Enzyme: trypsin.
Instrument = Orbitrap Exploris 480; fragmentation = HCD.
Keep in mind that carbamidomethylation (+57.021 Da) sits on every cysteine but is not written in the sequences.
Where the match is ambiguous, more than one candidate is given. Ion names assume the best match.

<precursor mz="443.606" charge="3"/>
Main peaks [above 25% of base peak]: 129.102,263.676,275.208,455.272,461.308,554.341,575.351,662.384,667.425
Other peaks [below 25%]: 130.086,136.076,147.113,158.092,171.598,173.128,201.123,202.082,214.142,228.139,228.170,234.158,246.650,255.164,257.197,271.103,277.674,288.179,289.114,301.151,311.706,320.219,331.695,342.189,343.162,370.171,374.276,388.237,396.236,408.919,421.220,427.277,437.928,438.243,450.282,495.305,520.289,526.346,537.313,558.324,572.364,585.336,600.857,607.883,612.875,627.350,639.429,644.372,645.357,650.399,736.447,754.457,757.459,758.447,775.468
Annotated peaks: 147.113 is y1 | 275.208 is y2 | 374.276 is y3 | 461.308 is y4 | 575.351 is y5 | 288.179 is y5++ | 662.384 is y6 | 331.695 is y6++ | 775.468 is y7 | 388.237 is y7++ | 572.364 is y10++ | 607.883 is y11++ | 342.189 is b3 | 171.598 is b3++ | 455.272 is b4 | 228.139 is b4++ | 554.341 is b5 | 277.674 is b5++ | 667.425 is b6 | 754.457 is b7 | 129.102 is y1-H2O | 130.086 is y1-NH3 | 257.197 is y2-H2O | 558.324 is y5-NH3 | 644.372 is y6-H2O | 645.357 is y6-NH3 | 757.459 is y7-H2O | 758.447 is y7-NH3 | 438.243 is b4-NH3 | 537.313 is b5-NH3 | 650.399 is b6-NH3 | 736.447 is b7-H2O | 158.092 is a2 | 427.277 is a4 | 526.346 is a5 | 639.429 is a6 | 437.928 is p-NH3+++ | 173.128 is int. LS-CO | 201.123 is int. LS | 202.082 is int. SN | 228.170 is int. VK | 271.103 is int. SNS-H2O | 289.114 is int. SNS | 301.151 is int. NSV
Suggested sequence: NARLVLSNSVKK - secure
Modified residues: none; Chemical formula: C57H105N19O17; Theoretical neutral mass: 1327.7936 Da; Matched intensity: 82%; Order not fixed by the main ion series: none